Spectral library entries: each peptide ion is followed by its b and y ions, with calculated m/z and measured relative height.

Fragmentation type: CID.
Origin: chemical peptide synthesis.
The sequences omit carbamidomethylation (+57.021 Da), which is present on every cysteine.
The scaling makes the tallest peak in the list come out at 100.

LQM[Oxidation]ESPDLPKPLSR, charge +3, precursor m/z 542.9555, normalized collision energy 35
175.119(1) "y1"
236.648(1) "y4++"
242.150(19) "b2"
262.151(1) "y2"
300.695(1) "y5++"
349.221(2) "y6++"
375.235(2) "y3"
389.185(5) "b3"
405.763(16) "y7++"
472.288(5) "y4"
511.803(12) "y9++"
518.228(2) "b4"
555.319(13) "y10++"
578.289(1) "b10++"
600.383(1) "y5"
605.260(2) "b5"
619.841(34) "y11++"
683.358(1) "b12++"
693.358(100) "y12++"
697.436(4) "y6"
702.313(1) "b6"
726.874(2) "b13++"
810.520(2) "y7"
817.340(4) "b7"
925.547(1) "y8"
930.424(1) "b8"
1022.599(1) "y9"
1109.631(1) "y10"
1238.674(1) "y11"

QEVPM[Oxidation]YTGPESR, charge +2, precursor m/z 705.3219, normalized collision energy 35
258.108(6) "b2"
262.151(3) "y2"
357.177(17) "b3"
391.194(1) "y3"
405.193(1) "y7++"
454.230(1) "b4"
488.246(4) "y4"
527.237(100) "y9++"
545.268(18) "y5"
576.771(10) "y10++"
601.265(1) "b5"
641.293(1) "y11++"
646.315(12) "y6"
764.328(2) "b6"
809.379(10) "y7"
865.376(2) "b7"
922.398(1) "b8"
956.414(2) "y8"
1019.450(1) "b9"
1053.467(54) "y9"
1148.493(1) "b10"
1152.535(6) "y10"
1235.525(1) "b11"
1281.578(1) "y11"

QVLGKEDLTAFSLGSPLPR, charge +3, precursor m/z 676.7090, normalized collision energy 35
228.134(1) "b2"
241.658(1) "y4++"
272.172(10) "y2"
285.174(1) "y5++"
313.685(1) "y6++"
328.192(1) "b6++"
341.218(2) "b3"
370.227(1) "y7++"
385.256(1) "y3"
385.706(1) "b7++"
398.240(1) "b4"
413.743(1) "y8++"
442.248(1) "b8++"
482.309(28) "y4"
487.277(2) "y9++"
492.772(1) "b9++"
522.795(1) "y10++"
526.335(1) "b5"
528.290(9) "b10++"
569.341(34) "y5"
601.824(29) "b11++"
626.362(100) "y6"
629.861(2) "y12++"
645.340(27) "b12++"
655.377(5) "b6"
701.882(25) "b13++"
730.393(35) "b14++"
739.446(13) "y7"
751.896(3) "y14++"
770.404(1) "b7"
773.909(38) "b15++"
822.436(3) "b16++"
826.478(14) "y8"
844.454(1) "y16++"
878.978(30) "b17++"
883.488(3) "b8"
900.996(3) "y17++"
927.504(4) "b18++"
950.531(1) "y18++"
973.547(5) "y9"
984.536(2) "b9"
1044.584(2) "y10"
1055.573(4) "b10"
1202.642(2) "b11"
1258.715(1) "y12"
1289.674(1) "b12"

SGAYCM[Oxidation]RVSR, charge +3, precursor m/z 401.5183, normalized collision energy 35
131.579(1) "y2++"
145.061(13) "b2"
175.119(2) "y1"
181.113(1) "y3++"
216.098(10) "b3"
259.164(1) "y4++"
262.151(7) "y2"
332.682(4) "y5++"
361.219(2) "y3"
379.161(5) "b4"
412.697(29) "y6++"
421.668(1) "b7++"
471.202(5) "b8++"
494.229(100) "y7++"
514.718(1) "b9++"
517.320(1) "y4"
529.747(96) "y8++"
539.192(1) "b5"
558.258(35) "y9++"
664.356(1) "y5"
686.227(1) "b6"
941.397(1) "b8"

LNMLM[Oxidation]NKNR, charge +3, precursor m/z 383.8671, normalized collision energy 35
175.119(2) "y1"
209.132(1) "y3++"
228.134(20) "b2"
266.154(3) "y4++"
289.162(2) "y2"
339.671(15) "y5++"
359.175(3) "b3"
396.213(26) "y6++"
417.257(1) "y3"
431.220(1) "b7++"
461.733(100) "y7++"
472.259(1) "b4"
488.241(1) "b8++"
518.755(53) "y8++"
619.294(1) "b5"
678.335(1) "y5"
733.337(1) "b6"
791.419(1) "y6"

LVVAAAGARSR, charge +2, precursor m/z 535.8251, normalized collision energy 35
175.119(12) "y1"
213.160(52) "b2"
262.151(15) "y2"
273.659(4) "y5++"
309.178(5) "y6++"
312.228(28) "b3"
344.696(8) "y7++"
380.215(28) "y8++"
383.265(13) "b4"
405.253(6) "b9++"
418.252(8) "y3"
429.749(100) "y9++"
448.769(3) "b10++"
454.302(31) "b5"
479.283(32) "y10++"
489.289(8) "y4"
525.340(12) "b6"
546.311(30) "y5"
582.361(6) "b7"
617.348(38) "y6"
653.398(5) "b8"
688.385(35) "y7"
759.422(36) "y8"
809.499(24) "b9"
858.490(23) "y9"
896.531(20) "b10"
957.559(1) "y10"

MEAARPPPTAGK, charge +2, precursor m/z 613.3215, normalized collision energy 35
204.134(6) "y2"
261.090(6) "b2"
275.171(6) "y3"
328.663(1) "b6++"
332.127(6) "b3"
334.192(1) "y7++"
376.219(2) "y4"
377.189(3) "b7++"
403.165(2) "b4"
412.243(1) "y8++"
425.716(1) "b8++"
447.761(2) "y9++"
473.272(6) "y5"
476.239(2) "b9++"
483.280(55) "y10++"
511.758(2) "b10++"
540.269(5) "b11++"
547.801(9) "y11++"
559.266(100) "b5"
570.325(7) "y6"
656.318(3) "b6"
667.377(82) "y7"
753.371(2) "b7"
823.478(8) "y8"
850.424(1) "b8"
894.516(7) "y9"
951.472(12) "b9"
965.553(14) "y10"
1022.509(22) "b10"
1079.530(15) "b11"
1094.595(3) "y11"

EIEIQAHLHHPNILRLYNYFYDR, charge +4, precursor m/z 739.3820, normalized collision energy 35
227.108(1) "y3++"
243.134(2) "b2"
290.146(1) "y2"
300.642(1) "y4++"
372.177(3) "b3"
382.174(1) "y5++"
403.544(1) "b10+++"
411.211(1) "b7++"
435.895(1) "b11+++"
437.216(1) "y9+++"
439.196(4) "y6++"
453.209(2) "y3"
474.910(1) "y10+++"
485.261(2) "b4"
511.604(1) "b13+++"
512.605(1) "y11+++"
520.727(1) "y7++"
536.283(1) "b9++"
549.298(1) "b14+++"
550.619(1) "y12+++"
577.269(3) "y8++"
582.970(38) "y13+++"
600.278(4) "y4"
601.332(3) "b15+++"
604.812(9) "b10++"
613.319(1) "b5"
628.657(24) "y14+++"
639.027(1) "b16+++"
653.339(2) "b11++"
655.320(2) "y9++"
674.343(22) "y15+++"
684.356(2) "b6"
693.381(4) "b17+++"
710.360(1) "b12++"
711.862(15) "y10++"
712.038(15) "y16+++"
731.396(6) "b18+++"
757.724(30) "y17+++"
763.341(2) "y5"
766.902(1) "b13++"
768.404(3) "y11++"
781.403(64) "y18+++"
785.750(1) "b19+++"
821.415(3) "b7"
823.444(2) "b14++"
824.089(49) "y19+++"
825.425(9) "y12++"
834.773(2) "b20+++"
861.784(54) "y20+++"
873.952(100) "y13++"
877.384(3) "y6"
889.127(1) "b21+++"
901.495(2) "b15++"
904.798(67) "y21+++"
927.470(20) "b22+++"
934.499(2) "b8"
942.481(16) "y14++"
942.493(16) "y22+++"
958.037(1) "b16++"
1011.011(12) "y15++"
1039.568(3) "b17++"
1040.447(2) "y7"
1067.553(4) "y16++"
1071.558(4) "b9"
1096.590(1) "b18++"
1136.082(1) "y17++"
1153.531(1) "y8"
1171.601(1) "y18++"
1208.617(3) "b10"
1235.630(1) "y19++"
1251.656(1) "b20++"
1305.670(1) "b11"
1309.632(1) "y9"
1390.701(1) "b22++"

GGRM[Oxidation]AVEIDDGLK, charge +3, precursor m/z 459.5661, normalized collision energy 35
130.602(1) "y2++"
136.079(1) "b3++"
147.113(4) "y1"
159.113(2) "y3++"
209.597(1) "b4++"
216.626(1) "y4++"
245.116(7) "b5++"
260.197(3) "y2"
274.140(2) "y5++"
294.650(76) "b6++"
317.218(6) "y3"
330.682(26) "y6++"
359.171(43) "b7++"
395.203(17) "y7++"
415.713(31) "b8++"
418.187(10) "b4"
432.245(26) "y4"
444.737(14) "y8++"
473.227(3) "b9++"
480.256(1) "y9++"
489.224(15) "b5"
530.740(4) "b10++"
547.272(53) "y5"
553.774(3) "y10++"
559.251(7) "b11++"
588.292(37) "b6"
615.793(8) "b12++"
631.824(3) "y11++"
660.335(79) "y12++"
660.356(79) "y6"
717.335(19) "b7"
789.399(100) "y7"
830.419(1) "b8"
888.467(2) "y8"

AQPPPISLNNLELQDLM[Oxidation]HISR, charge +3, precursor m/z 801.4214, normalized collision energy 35
262.151(1) "y2"
297.156(1) "b3"
330.168(1) "y5++"
375.235(1) "y3"
386.710(1) "y6++"
394.208(1) "b4"
508.253(1) "y8++"
512.294(1) "y4"
564.795(1) "y9++"
604.345(1) "b6"
629.316(1) "y10++"
659.329(1) "y5"
691.377(1) "b7"
742.880(1) "y12++"
772.413(1) "y6"
887.440(1) "y7"
899.959(1) "y15++"
918.504(1) "b9"
956.501(1) "y16++"
1005.028(4) "y17++"
1014.515(1) "b18++"
1015.499(1) "y8"
1032.547(1) "b10"
1053.554(10) "y18++"
1102.081(100) "y19++"
1114.573(1) "b20++"
1128.583(1) "y9"
1145.631(1) "b11"
1166.110(1) "y20++"
1257.626(1) "y10"
1274.674(1) "b12"
1370.710(1) "y11"
1630.844(1) "b15"
1743.928(1) "b16"
1798.912(1) "y15"

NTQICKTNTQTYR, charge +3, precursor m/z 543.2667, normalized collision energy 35
175.119(1) "y1"
216.098(8) "b2"
220.119(1) "y3++"
284.148(1) "y4++"
334.672(3) "y5++"
338.182(2) "y2"
344.156(6) "b3"
373.187(1) "b6++"
391.693(1) "y6++"
423.711(2) "b7++"
439.230(10) "y3"
442.217(1) "y7++"
457.241(9) "b4"
480.732(5) "b8++"
506.265(6) "y8++"
531.256(100) "b9++"
567.289(8) "y4"
586.280(46) "y9++"
595.285(4) "b10++"
617.271(2) "b5"
642.822(62) "y10++"
645.809(1) "b11++"
668.336(8) "y5"
706.851(74) "y11++"
727.341(2) "b12++"
745.366(4) "b6"
757.375(1) "y12++"
782.379(3) "y6"
846.414(2) "b7"
883.427(1) "y7"
960.457(2) "b8"
1011.522(1) "y8"
1061.504(1) "b9"
1171.552(1) "y9"

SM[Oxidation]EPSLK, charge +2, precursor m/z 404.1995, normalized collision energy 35
147.113(5) "y1"
235.075(28) "b2"
260.197(2) "y2"
347.229(4) "y3"
360.683(15) "y6++"
364.117(20) "b3"
444.282(46) "y4"
461.170(1) "b4"
548.202(1) "b5"
573.324(100) "y5"
661.286(9) "b6"
720.360(2) "y6"